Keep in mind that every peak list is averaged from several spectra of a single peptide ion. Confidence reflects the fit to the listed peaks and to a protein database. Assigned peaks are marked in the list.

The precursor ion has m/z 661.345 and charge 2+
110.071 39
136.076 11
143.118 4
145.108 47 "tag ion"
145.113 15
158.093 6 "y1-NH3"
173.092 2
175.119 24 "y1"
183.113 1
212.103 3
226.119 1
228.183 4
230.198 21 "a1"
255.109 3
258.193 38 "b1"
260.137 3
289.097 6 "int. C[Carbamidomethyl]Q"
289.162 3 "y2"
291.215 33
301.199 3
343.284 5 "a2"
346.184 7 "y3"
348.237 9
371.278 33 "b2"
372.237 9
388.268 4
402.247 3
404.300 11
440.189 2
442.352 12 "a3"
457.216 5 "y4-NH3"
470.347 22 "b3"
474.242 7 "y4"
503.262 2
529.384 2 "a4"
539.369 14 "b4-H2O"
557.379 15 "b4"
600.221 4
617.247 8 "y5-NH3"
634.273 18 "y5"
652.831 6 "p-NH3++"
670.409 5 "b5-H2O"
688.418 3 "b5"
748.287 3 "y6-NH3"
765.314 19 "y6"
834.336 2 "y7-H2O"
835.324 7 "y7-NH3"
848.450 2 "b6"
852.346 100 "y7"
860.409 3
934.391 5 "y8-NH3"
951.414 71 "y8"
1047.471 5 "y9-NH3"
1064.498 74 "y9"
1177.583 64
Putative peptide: [iTRAQ4plex]-LLVSMC[Carbamidomethyl]QGNR, 99%
Chemical formula: C51[13C]3H96N17[15N]O16S2
Calculated monoisotopic mass: 1320.6764 Da
Backbone bonds with an ion: 9 of 9
Residues whose order the peaks leave open: none

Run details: Organism(s): Plasmodium falciparum. Fragmentation by HCD.